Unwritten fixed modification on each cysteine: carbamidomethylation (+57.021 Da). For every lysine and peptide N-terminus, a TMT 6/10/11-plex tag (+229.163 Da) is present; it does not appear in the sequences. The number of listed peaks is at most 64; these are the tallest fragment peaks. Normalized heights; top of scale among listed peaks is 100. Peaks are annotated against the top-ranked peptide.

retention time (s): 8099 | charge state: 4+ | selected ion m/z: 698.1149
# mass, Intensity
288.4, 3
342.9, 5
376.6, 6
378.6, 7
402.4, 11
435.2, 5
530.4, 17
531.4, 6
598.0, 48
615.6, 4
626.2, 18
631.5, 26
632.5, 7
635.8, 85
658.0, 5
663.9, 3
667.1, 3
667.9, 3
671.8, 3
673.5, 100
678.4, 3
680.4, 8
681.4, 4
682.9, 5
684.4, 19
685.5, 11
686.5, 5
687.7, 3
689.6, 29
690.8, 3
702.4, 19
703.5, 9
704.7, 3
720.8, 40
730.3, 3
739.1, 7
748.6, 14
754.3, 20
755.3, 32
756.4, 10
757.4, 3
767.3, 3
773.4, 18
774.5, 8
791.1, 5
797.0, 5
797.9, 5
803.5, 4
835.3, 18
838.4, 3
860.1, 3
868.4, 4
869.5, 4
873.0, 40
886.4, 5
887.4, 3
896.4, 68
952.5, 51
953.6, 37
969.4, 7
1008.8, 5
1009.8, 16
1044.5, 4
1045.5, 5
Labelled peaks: 673.5 (b16³⁺); 635.8 (b15³⁺); 896.4 (b14²⁺); 952.5 (b15²⁺); 598.0 (b14³⁺); 720.8 (b18³⁺); 631.5 (y5); 754.3 (b19³⁺); 684.4 (y6-H2O); 702.4 (y6); 773.4 (y7); 530.4 (y4); 402.4 (y3); 685.5 (y6-H2O+i); 703.5 (y6+i); 774.5 (y7+i); 739.1 (b11²⁺); 632.5 (y5+i); 531.4 (y4+i); 288.4 (y2)
Likeliest peptide: HEEGLDTSHQLQADILAATQNLR (prob. 99%)
PTMs: only the fixed ones
Calculated monoisotopic mass: 2788.4307 Da
Precursor mass error: -0.1 ppm
Matched intensity: 61%
From protein: Transmembrane protein 119 (Tmem119, Q8R138)
Precursor neutral mass: 2788.430 Da
Residues whose order the peaks leave open: H1-L11, Q12-D14, L22-R23

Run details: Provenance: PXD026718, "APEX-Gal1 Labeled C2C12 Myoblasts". Origin (species): Mus musculus. Lysate methanol-precipitated, dissolved in urea, reduced with TCEP, alkylated with iodoacetamide, biotinylated proteins enriched on streptavidin beads, trypsin digested, TMT labeled and pooled; EASY PepMap RSLC C18 nanoLC on Orbitrap Fusion Tribrid. The sample: strain: C2C12; material: myoblast cells; treatment: APEX-galectin-1 proximity labeling; extract: streptavidin enrichment of biotinylated proteins. enzyme=trypsin. Fragmentation by CID; spectra measured on Orbitrap Fusion. Expect fragment mass errors of up to 0.5 m/z.